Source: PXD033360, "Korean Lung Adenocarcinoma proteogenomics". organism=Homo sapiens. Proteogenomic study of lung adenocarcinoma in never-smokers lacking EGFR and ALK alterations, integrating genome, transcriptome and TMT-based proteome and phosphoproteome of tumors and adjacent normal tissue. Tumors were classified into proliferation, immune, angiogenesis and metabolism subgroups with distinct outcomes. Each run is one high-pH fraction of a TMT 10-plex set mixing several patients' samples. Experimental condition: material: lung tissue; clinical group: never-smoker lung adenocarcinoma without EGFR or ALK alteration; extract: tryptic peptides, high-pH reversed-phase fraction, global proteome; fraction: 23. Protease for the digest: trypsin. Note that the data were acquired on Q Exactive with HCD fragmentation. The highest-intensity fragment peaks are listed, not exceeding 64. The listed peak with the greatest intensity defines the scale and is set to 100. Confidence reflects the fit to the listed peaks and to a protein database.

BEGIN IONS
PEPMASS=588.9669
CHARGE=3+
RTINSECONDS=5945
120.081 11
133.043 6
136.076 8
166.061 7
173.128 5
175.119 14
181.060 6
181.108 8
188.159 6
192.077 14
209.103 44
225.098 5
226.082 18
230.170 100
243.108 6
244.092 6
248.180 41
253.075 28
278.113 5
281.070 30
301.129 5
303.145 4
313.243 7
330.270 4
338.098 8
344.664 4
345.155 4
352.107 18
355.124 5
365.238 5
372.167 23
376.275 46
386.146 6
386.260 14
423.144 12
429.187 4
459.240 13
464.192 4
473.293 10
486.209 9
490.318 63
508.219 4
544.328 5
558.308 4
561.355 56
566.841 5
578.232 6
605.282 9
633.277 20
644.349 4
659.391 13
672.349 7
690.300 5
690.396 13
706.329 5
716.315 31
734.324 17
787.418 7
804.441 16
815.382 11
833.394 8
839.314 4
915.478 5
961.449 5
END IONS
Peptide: AHYGGFTVQNEANK[+229.1629] - almost certain, 99%
Mods: a TMT 6/10/11-plex tag on K14; Chemical formula: C75[13C]4H118N21[15N]O24; Explained intensity: 64%; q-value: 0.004; Protein: Fibrinogen beta chain (FGB, P02675); Neutral mass: 1763.879 Da; Order taken from the database: A1-H2
Fragment annotation:
imm. F	120.081
imm. Y	136.076
a2	181.108
b2	209.103
internal-NE-H2O	226.082
whole tag	230.170
internal-QN	243.108
internal-NE	244.092
internal-YGG	278.113
internal-HY	301.129
b3	372.167
y1	376.275
b4	429.187
y2-NH3	473.293
b5	486.209
y2	490.318
y3-NH3	544.328
y3	561.355
a6	605.282
b6	633.277
y4	690.396
a7	706.329
b7-H2O	716.315
b7	734.324
y5-NH3	787.418
y5	804.441
b8-H2O	815.382
b8	833.394
y6-NH3	915.478
b9	961.449